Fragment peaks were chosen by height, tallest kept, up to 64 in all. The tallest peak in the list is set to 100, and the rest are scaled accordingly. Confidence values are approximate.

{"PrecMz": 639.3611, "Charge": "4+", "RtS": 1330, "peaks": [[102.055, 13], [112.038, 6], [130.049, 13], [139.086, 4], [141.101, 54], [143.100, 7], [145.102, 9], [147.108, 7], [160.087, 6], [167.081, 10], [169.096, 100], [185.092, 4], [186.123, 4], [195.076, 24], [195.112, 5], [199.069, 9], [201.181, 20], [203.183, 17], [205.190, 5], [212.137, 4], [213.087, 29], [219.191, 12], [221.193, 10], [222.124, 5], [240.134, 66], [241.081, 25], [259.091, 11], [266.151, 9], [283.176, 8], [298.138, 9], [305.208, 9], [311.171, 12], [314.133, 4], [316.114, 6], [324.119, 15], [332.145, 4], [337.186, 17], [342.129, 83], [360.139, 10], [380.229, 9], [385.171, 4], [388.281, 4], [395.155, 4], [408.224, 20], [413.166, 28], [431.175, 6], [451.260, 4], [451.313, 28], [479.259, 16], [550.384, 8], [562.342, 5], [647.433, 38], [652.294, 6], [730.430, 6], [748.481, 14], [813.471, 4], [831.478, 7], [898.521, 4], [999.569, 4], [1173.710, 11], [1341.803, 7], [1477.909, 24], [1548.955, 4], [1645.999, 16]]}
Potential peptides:
#1 (+42.01)-SETAPAAPAAPAPAEK(+304.21)TPVK(+304.21) - almost certain
Elemental formula: C100[13C]14H188N28[15N]2O35
Monoisotopic mass: 2553.4264 Da
Bond coverage: 11 of 19
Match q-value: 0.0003
Taxon: Mus musculus
Observed mass: 2553.415 Da
Ion assignments: 102.055: a1; 130.049: b1; 240.134: int. APA; 241.081: b2-H2O; 259.091: b2; 266.151: int. PAP; 298.138: int. PAE; 305.208: whole tag; 311.171: int. APAA; 332.145: a3; 337.186: int. PAAP; 342.129: b3-H2O; 360.139: b3; 408.224: int. PAAPA; 413.166: b4-H2O; 431.175: b4; 451.313: y1; 479.259: int. PAAPAA; 550.384: y2; 647.433: y3; 652.294: b7-H2O; 748.481: y4; 831.478: int. PAEK(+304.21)T; 898.521: int. PAPAEK(+304.21); 1477.909: y8; 1548.955: y9; 1645.999: y10

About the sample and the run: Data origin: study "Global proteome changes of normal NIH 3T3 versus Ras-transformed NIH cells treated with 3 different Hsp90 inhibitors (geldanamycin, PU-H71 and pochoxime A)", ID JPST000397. Organism: Mus musculus. Sample details: material: cultured fibroblast cells; time: 24 h treatment; medium: DMEM with 10% fetal bovine serum; mixed in run: normal NIH-3T3 and Ras-transformed NIH-3T3 cells treated with vehicle (DMSO), geldanamycin, PU-H71 or pochoxime A. Digestion of the proteins employed trypsin. The experiment used TripleTOF 5600 as its mass spectrometer.